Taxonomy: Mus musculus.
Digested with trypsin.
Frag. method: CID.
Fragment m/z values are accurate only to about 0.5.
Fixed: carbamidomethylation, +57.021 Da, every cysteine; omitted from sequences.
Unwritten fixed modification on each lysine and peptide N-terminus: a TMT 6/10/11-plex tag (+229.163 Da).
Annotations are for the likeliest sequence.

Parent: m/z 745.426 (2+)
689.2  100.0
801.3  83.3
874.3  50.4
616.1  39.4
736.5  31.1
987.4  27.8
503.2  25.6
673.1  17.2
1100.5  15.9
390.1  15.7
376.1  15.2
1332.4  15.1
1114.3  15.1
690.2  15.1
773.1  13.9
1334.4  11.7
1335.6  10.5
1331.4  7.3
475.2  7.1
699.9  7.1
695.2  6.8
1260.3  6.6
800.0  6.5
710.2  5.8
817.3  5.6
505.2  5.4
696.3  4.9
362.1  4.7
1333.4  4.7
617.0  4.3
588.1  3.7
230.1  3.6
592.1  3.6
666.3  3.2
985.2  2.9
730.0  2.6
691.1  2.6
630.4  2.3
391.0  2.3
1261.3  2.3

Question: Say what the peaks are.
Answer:
m/z 362.1: a1
m/z 376.1: y1
m/z 390.1: b1
m/z 391.0: b1 isotope
m/z 475.2: a2
m/z 503.2: b2
m/z 505.2: y2
m/z 588.1: a3
m/z 592.1: y3
m/z 616.1: b3
m/z 617.0: b3 isotope
m/z 673.1: b4
m/z 689.2: y4
m/z 690.2: y4 isotope
m/z 736.5: parent-H2O++
m/z 801.3: b5
m/z 817.3: y5
m/z 874.3: y6
m/z 985.2: b7
m/z 987.4: y7
m/z 1100.5: y8
m/z 1114.3: b8

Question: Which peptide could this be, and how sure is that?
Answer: CLLGQPSEK
Est. probability: 0.99

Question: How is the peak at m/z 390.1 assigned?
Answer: Assignment for m/z 390.1: b1, i.e. the first residue (C), charge 1+.

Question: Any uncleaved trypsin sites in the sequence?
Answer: None were missed.

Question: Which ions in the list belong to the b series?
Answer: b1, b2, b3, b4, b5, b7 and b8.

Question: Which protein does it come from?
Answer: BTB/POZ domain-containing protein 8 (Btbd8, D3YUB6), residues 1162 to 1170; it is shared, with other genes numbering 1.